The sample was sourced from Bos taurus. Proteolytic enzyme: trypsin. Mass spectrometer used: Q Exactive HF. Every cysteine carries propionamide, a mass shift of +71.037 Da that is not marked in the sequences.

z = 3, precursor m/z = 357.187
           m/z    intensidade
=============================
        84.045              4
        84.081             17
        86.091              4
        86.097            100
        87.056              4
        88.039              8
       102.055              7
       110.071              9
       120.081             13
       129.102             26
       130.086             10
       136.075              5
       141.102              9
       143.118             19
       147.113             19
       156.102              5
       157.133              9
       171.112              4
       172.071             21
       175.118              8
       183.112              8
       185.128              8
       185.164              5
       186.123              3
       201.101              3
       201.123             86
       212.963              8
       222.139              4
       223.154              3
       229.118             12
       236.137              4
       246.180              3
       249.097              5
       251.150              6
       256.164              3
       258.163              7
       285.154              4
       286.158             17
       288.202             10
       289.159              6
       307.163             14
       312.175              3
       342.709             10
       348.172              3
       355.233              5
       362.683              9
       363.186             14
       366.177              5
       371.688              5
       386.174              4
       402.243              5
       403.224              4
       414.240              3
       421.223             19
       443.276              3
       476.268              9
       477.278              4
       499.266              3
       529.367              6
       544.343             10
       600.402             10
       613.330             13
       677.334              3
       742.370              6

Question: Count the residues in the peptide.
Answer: The peptide has 9 residues.

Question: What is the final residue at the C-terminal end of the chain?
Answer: The residue is lysine (K).

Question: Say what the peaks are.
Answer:
86.097,immonium L/I
201.123,a2
129.102,y1-H2O
421.223,y7++
147.113,y1
84.081,immonium K-NH3
307.163,y5++
363.186,y3
613.330,y5
229.118,b2
130.086,y1-NH3
476.268,y4
110.071,immonium H
362.683,y6-H2O++
88.039,a1
102.055,immonium E
742.370,y6
251.150,int(HL)
371.688,y6++
366.177,int(VEH)
84.045,immonium E-H2O
223.154,int(HL-CO)

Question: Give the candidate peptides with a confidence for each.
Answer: DIVEHLSEK - very likely

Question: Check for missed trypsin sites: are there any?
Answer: None were missed.